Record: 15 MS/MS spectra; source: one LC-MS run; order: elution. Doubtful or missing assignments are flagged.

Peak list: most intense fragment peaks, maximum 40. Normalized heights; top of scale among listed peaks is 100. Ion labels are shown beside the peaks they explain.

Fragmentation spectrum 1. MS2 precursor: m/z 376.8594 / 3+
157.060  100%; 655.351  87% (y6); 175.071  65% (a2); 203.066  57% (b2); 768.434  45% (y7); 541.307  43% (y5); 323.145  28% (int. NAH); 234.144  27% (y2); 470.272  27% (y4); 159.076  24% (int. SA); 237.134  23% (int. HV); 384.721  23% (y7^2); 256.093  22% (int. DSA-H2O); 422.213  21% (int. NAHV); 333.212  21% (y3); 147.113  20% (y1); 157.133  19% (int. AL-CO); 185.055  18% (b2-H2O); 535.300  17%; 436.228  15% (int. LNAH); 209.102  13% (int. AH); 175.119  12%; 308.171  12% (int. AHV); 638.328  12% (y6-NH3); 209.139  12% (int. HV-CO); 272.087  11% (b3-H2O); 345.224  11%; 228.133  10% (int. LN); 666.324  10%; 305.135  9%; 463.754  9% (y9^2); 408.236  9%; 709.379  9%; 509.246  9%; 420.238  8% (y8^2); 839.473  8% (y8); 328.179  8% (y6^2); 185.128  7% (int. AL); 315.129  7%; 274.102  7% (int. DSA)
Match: SDSALNAHVSK, confident
PTMs: none
Matched intensity: 78%
Precursor neutral mass: 1127.556 Da

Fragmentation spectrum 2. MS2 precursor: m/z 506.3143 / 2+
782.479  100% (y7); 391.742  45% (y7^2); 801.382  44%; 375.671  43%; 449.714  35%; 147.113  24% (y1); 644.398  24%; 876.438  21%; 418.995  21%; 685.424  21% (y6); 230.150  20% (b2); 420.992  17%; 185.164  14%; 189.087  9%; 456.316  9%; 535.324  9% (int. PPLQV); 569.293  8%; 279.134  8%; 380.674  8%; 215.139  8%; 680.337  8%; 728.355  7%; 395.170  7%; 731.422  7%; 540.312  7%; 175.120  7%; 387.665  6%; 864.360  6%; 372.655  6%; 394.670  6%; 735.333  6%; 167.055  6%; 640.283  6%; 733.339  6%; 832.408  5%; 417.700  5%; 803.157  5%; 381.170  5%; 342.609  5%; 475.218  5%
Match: TKPPLQVTK, tentative
Precursor neutral mass: 1010.614 Da

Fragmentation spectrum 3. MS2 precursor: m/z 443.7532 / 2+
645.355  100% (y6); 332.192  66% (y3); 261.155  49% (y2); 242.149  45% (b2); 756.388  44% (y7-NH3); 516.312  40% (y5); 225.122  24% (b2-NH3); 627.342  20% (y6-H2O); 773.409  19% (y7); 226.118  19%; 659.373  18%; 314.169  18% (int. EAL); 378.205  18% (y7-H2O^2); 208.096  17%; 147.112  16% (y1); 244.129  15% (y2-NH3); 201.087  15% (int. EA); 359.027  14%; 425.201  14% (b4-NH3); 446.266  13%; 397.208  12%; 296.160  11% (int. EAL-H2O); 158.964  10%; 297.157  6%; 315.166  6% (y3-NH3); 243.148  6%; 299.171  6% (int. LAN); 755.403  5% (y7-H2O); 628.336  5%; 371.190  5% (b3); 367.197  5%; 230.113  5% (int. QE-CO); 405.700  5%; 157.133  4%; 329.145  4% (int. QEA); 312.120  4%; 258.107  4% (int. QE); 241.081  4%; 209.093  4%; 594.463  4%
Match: LQEALANK, confident
PTMs: none
Matched intensity: 79%
Precursor neutral mass: 885.492 Da

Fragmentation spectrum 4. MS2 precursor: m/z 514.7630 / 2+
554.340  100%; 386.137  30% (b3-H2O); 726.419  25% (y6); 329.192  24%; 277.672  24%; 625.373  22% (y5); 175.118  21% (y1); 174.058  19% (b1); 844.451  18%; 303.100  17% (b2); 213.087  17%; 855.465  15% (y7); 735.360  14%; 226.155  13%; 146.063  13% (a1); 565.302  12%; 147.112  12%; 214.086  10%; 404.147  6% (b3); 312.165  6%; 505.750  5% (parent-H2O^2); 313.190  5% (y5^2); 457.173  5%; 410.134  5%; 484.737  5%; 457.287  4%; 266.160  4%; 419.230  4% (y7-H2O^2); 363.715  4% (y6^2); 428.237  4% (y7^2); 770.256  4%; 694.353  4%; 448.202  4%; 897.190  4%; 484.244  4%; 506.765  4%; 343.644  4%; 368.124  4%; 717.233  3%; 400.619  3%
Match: (ac)-METSIHLR, tentative
Precursor neutral mass: 1027.511 Da

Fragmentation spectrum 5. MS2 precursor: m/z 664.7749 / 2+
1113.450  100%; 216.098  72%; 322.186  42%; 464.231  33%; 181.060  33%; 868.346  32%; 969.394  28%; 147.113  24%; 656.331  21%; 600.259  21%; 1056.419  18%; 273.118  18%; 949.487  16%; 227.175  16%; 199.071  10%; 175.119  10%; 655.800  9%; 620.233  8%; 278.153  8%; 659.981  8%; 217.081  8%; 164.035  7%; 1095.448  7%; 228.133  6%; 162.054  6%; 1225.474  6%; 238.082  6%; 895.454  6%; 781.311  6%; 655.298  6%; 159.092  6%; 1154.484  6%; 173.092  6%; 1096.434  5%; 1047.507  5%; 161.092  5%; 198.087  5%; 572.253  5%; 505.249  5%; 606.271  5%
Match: no peptide assigned
Precursor neutral mass: 1327.535 Da

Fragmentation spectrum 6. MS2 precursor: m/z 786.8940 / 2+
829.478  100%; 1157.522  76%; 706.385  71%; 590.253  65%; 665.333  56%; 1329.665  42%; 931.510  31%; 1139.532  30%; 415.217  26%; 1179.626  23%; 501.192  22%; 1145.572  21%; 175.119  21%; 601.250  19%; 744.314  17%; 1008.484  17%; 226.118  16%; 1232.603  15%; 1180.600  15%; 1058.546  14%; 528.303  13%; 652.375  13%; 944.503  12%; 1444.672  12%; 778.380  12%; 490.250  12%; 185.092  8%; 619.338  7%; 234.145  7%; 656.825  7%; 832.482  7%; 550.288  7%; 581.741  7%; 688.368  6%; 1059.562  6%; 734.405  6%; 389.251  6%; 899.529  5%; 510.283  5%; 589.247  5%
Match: no reliable match
Precursor neutral mass: 1571.773 Da

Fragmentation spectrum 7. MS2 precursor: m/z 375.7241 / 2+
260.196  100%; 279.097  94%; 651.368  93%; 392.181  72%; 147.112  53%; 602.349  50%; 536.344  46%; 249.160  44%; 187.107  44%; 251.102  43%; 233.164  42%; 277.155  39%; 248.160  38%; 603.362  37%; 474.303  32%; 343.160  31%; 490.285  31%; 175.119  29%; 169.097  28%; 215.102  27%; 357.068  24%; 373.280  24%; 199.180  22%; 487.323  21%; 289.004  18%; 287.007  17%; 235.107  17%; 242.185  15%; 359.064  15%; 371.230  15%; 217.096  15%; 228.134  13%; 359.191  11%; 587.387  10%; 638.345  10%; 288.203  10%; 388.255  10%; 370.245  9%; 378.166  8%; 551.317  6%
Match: no reliable match
Precursor neutral mass: 749.434 Da

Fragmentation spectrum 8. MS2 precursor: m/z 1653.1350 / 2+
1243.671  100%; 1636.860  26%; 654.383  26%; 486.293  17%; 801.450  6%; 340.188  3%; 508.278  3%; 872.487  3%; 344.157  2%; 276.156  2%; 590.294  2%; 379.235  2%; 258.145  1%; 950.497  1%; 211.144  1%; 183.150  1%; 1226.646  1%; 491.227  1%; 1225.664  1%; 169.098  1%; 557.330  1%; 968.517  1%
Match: unidentified
Precursor neutral mass: 3304.255 Da

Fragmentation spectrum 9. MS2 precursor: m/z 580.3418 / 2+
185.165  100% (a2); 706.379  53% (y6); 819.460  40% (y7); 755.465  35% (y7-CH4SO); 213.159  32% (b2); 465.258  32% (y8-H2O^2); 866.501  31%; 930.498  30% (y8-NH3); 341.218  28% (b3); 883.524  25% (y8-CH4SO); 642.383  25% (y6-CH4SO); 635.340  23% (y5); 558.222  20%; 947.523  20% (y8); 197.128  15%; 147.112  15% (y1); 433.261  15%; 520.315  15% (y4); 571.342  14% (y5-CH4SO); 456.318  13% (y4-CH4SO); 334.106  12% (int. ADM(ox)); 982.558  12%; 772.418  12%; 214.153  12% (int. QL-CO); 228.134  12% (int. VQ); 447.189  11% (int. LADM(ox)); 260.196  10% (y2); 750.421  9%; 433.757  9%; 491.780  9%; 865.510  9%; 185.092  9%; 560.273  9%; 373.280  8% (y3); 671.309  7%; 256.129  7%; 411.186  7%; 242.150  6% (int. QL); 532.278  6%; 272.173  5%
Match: LVQLADM(ox)LLK, confident
PTMs: oxidation on M7
Matched intensity: 75%
Precursor neutral mass: 1158.669 Da

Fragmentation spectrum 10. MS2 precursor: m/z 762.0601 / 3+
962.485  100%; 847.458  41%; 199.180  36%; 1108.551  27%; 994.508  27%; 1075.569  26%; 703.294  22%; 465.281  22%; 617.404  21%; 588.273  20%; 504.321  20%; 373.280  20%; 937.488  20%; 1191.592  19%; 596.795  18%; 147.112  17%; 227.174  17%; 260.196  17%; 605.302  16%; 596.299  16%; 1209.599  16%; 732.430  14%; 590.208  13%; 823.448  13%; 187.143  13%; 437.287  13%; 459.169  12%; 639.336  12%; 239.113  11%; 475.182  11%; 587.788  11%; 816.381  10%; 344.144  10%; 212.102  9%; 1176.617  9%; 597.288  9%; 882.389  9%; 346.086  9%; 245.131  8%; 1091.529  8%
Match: no reliable match
Precursor neutral mass: 2283.158 Da

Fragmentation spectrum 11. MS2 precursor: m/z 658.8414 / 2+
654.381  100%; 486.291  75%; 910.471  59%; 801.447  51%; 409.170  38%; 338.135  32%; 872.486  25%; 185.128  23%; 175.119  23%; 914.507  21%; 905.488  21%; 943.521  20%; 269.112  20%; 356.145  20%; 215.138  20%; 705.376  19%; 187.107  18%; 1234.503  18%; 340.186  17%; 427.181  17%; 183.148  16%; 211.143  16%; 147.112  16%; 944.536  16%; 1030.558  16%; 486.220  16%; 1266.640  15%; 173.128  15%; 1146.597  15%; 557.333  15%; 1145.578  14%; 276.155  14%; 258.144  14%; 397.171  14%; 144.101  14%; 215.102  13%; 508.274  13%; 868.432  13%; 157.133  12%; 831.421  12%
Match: no confident match
Precursor neutral mass: 1315.668 Da

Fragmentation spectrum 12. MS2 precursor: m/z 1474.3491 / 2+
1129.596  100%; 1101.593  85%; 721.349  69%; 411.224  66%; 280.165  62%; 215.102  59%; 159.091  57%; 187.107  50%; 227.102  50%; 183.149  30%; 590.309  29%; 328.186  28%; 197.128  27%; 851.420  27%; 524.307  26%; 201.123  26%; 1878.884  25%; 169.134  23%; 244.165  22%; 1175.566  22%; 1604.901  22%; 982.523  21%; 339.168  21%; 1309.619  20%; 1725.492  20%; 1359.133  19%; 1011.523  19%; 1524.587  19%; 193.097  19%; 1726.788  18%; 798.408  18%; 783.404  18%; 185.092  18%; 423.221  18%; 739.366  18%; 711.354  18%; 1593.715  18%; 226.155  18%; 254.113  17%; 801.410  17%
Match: unknown
Precursor neutral mass: 2946.684 Da

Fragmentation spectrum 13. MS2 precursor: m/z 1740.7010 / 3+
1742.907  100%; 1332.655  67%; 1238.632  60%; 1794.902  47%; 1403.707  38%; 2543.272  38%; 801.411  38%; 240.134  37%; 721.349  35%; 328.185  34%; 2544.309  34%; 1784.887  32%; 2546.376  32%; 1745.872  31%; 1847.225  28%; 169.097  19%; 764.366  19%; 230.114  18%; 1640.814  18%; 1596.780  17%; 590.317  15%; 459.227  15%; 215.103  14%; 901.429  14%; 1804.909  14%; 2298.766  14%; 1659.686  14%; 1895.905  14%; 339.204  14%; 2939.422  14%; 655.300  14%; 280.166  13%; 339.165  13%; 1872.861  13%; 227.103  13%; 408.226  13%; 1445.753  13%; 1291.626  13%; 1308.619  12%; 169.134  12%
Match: none found
Precursor neutral mass: 5219.081 Da

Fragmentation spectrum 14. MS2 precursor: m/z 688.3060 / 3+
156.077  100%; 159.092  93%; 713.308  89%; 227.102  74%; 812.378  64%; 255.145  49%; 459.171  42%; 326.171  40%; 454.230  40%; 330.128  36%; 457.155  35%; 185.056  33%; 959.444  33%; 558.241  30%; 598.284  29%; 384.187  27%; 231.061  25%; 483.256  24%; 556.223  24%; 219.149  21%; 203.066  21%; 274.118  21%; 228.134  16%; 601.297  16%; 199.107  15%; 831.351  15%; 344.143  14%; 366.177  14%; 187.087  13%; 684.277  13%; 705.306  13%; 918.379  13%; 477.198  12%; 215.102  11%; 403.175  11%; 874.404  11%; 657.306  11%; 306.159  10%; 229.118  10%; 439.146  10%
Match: unassigned
Precursor neutral mass: 2061.896 Da

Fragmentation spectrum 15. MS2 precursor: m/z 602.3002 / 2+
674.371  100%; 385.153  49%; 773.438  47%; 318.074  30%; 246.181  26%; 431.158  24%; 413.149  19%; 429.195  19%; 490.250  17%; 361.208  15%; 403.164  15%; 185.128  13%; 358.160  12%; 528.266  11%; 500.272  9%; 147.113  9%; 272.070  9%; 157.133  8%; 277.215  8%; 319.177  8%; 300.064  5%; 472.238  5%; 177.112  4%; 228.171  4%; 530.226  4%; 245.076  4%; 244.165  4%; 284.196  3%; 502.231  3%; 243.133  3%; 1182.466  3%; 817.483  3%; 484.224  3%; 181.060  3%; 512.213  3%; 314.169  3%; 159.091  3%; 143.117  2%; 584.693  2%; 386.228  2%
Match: none found
Precursor neutral mass: 1202.586 Da

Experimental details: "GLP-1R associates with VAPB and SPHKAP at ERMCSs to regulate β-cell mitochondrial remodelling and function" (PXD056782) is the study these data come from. The specimen is from Rattus norvegicus. The sample: material: beta cell line (insulinoma cells); extract: anti-FLAG co-immunoprecipitate, on-bead tryptic digest. Protein digestion was performed with trypsin. Fragment spectra were generated by HCD and measured on Q Exactive.